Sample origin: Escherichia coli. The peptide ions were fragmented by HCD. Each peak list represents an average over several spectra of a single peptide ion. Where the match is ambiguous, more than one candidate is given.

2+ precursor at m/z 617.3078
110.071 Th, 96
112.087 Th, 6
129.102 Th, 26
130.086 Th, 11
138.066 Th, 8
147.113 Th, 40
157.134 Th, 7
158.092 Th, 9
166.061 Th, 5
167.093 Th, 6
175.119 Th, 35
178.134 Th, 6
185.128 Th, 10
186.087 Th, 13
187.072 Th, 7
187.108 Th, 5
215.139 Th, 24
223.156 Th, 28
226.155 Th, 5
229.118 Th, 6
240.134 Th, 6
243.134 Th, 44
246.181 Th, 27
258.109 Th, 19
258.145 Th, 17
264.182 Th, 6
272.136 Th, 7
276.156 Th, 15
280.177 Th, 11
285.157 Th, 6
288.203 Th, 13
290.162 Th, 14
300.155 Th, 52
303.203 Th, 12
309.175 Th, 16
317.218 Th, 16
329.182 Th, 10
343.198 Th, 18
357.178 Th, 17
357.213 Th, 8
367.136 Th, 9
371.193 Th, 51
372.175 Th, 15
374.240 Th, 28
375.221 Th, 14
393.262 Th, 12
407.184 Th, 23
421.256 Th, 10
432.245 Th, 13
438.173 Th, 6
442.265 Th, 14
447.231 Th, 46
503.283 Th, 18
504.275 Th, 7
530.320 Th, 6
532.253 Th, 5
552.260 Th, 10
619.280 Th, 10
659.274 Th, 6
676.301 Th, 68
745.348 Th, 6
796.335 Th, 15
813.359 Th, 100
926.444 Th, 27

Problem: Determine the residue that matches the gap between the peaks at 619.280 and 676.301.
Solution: gap=57.021; residue=glycine (G); residue mass=57.021

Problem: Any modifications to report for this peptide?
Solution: The answer is no.

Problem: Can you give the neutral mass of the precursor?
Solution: The calculation (m/z − 1.00728) × 2 returns 1232.601 Da.

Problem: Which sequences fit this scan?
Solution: LGHIHGGDASNR, very strong, 99%

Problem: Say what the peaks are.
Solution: 175.119 y1; 447.231 y4; 619.280 y6; 676.301 y7; 813.359 y8; 407.184 y8(2+); 926.444 y9; 532.253 y10(2+); 421.256 b4; 158.092 y1-17; 272.136 y2-17; 659.274 y7-17; 796.335 y8-17; 290.162 b3-18; 280.177 a3; 393.262 a4; 187.072 DA internal; 367.136 HGGD internal; 110.071 imm. H; 112.087 imm. R-17

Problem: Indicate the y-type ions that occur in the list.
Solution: y1, y4, y6, y7, y8, y9 and y10.

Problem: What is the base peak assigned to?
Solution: The peak at m/z 813.359 belongs to y8, i.e. the last 8 residues (HGGDASNR), charge 1+.